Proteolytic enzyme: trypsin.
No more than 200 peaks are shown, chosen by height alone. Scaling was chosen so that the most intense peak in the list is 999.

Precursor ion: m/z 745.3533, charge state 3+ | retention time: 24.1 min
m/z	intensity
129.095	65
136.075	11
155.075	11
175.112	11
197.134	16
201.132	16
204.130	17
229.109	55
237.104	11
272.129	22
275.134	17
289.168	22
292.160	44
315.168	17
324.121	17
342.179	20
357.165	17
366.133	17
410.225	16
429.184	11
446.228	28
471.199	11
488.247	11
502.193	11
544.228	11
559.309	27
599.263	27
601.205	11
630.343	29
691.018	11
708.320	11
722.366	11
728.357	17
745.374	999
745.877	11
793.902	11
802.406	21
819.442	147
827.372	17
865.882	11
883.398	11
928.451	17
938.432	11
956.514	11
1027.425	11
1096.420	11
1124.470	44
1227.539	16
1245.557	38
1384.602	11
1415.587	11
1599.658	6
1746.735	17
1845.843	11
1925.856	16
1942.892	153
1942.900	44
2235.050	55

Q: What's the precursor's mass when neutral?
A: 2233.038 Da, where the mass equals 3 times (m/z − 1.00728).

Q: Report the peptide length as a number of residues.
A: Its length is 18 residues.

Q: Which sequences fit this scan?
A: YKPVC[+57.0215]NQVEC[+57.0215]HPYLNQGK
Confidence in the match: 0.99

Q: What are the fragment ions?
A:
- 136.08: imm. Y
- 204.13: y2
- 275.13: b2-NH3
- 292.16: b2
- 315.17: y3-NH3
- 342.18: internal NQV
- 410.23: y7 2+
- 446.23: y4
- 471.20: internal PVC[+57.0215]N
- 488.25: internal PYLN
- 559.31: y5
- 599.26: internal PVC[+57.0215]NQ
- 708.32: b11 2+
- 722.37: y6
- 728.36: y12-NH3 2+
- 793.90: y13 2+
- 802.41: y7-NH3
- 819.44: y7
- 956.51: y8
- 1227.54: y10-H2O
- 1245.56: y10
- 1415.59: b11
- 1746.74: y14
- 1845.84: y15
- 1925.86: y16-NH3
- 1942.89: y16

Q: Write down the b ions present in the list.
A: b2 and b11.

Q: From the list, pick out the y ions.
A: y2, y4, y5, y6, y7, y8, y10, y13, y14, y15 and y16.